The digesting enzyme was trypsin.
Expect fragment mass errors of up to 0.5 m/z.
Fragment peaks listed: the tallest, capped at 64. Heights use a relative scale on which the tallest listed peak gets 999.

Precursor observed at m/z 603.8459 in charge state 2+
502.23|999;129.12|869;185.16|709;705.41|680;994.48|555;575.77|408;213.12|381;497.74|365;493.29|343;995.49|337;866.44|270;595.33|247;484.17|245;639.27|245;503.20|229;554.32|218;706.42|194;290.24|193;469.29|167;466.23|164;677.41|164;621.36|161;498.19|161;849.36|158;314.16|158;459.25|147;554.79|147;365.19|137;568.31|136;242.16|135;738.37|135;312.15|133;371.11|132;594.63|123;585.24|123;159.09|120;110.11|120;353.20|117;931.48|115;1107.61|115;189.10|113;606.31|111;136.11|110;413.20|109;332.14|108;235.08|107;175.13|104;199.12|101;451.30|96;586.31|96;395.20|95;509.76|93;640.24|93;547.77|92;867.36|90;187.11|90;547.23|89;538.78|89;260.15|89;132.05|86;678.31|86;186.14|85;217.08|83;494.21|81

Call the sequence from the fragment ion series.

The precursor has m/z 603.8459 and charge 2+, which gives a neutral mass of 1205.677 Da.

y series read C-terminus first; origin at water plus a proton (19.018):
y1 132.05: +113.03 = L/I
y2 189.10: +57.05 = G
y3 290.24: +101.14 = T
y5 502.23: +211.99 = perhaps D + P, or L/I + V (order unknown)
y6 639.27: +137.04 = H
y7 738.37: +99.10 = V
y8 866.44: +128.07 = K/Q
y9 994.48: +128.04 = K/Q
y10 1107.61: +113.13 = L/I
How far from the last y ion to MH+? 99.07 = V

b series, reading in from the N-terminus, initial value a proton (1.007):
b2 213.12: +212.11 = perhaps D + P, or L/I + V (order unknown)
b4 469.29: +256.17 = perhaps K/Q + K/Q
b5 568.31: +99.02 = V
b6 705.41: +137.10 = H

From these steps alone: VL(K/Q)(K/Q)VH[211.99]TGL. Mass does not tell L from I, so L stands for either.

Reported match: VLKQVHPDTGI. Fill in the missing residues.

PD weighs 212.080, for the gap of 211.99.
Whole peptide: calculated 1205.677 Da, measured 1205.677.

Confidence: 0.99
Fragment ions:
imm. H: 110.11
y1+: 132.05
a2+: 185.16
y2+: 189.10
b2+: 213.12
y3+: 290.24
b4-H2O+: 451.30
b4+: 469.29
y9++: 497.74
y5+: 502.23
y5+ iso1: 503.20
y10++: 554.32
b5+: 568.31
y6+: 639.27
y6+ iso1: 640.24
a6+: 677.41
b6+: 705.41
b6+ iso1: 706.42
y7+: 738.37
y8-NH3+: 849.36
y8+: 866.44
y8+ iso1: 867.36
y9+: 994.48
y9+ iso1: 995.49
y10+: 1107.61